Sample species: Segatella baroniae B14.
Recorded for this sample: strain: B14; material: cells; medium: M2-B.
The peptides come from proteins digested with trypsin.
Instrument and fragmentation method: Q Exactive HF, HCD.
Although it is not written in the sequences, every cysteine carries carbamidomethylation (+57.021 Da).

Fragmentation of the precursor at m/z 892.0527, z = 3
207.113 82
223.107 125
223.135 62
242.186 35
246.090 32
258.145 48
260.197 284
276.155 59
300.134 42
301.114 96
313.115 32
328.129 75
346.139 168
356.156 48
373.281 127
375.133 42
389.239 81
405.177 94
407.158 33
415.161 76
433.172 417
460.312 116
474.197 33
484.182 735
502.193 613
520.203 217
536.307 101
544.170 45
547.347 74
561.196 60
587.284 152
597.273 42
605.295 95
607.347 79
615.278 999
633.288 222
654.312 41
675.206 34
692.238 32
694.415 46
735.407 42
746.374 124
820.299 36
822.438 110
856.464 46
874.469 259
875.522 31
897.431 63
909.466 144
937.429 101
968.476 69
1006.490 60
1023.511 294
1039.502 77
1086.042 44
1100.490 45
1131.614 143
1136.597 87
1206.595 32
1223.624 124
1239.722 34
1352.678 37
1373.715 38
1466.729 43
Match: ADNMEMGAQEMNESLNSSQAFIEK [99%]
Modified residues: none
Molecular formula: C108H172N30O43S3
Error: +0.2 ppm
Intensity explained: 21%
Bond coverage: 16 of 23
From protein: Putative tetratricopeptide repeat domain protein (PBR_2866, D8DTB3)
Location: 2-25
Species: Segatella baroniae
Observed mass: 2673.136 Da
Peaks accounted for:
207.113 82 ?
223.107 125 ?
223.135 62 ?
242.186 35 ?
246.090 32 ?
258.145 48 y2-H2O+
260.197 284 ?
276.155 59 y2+
300.134 42 ?
301.114 96 b3+
313.115 32 ?
328.129 75 ?
346.139 168 ?
356.156 48 ?
373.281 127 ?
375.133 42 internal-NME
389.239 81 y3+
405.177 94 ?
407.158 33 ?
415.161 76 ?
433.172 417 ?
460.312 116 ?
474.197 33 ?
484.182 735 ?
502.193 613 ?
520.203 217 ?
536.307 101 y4+
544.170 45 b5-NH3+
547.347 74 ?
561.196 60 b5+
587.284 152 ?
597.273 42 ?
605.295 95 ?
607.347 79 y5+
615.278 999 ?
633.288 222 ?
654.312 41 ?
675.206 34 b6-NH3+
692.238 32 b6+
694.415 46 ?
735.407 42 y6+
746.374 124 ?
820.299 36 b8+
822.438 110 y7+
856.464 46 ?
874.469 259 ?
875.522 31 ?
897.431 63 ?
909.466 144 y8+
937.429 101 ?
968.476 69 ?
1006.490 60 y9-NH3+
1023.511 294 y9+
1039.502 77 ?
1086.042 44 ?
1100.490 45 ?
1131.614 143 ?
1136.597 87 y10+
1206.595 32 y11-NH3+
1223.624 124 y11+
1239.722 34 ?
1352.678 37 y12+
1373.715 38 ?
1466.729 43 y13+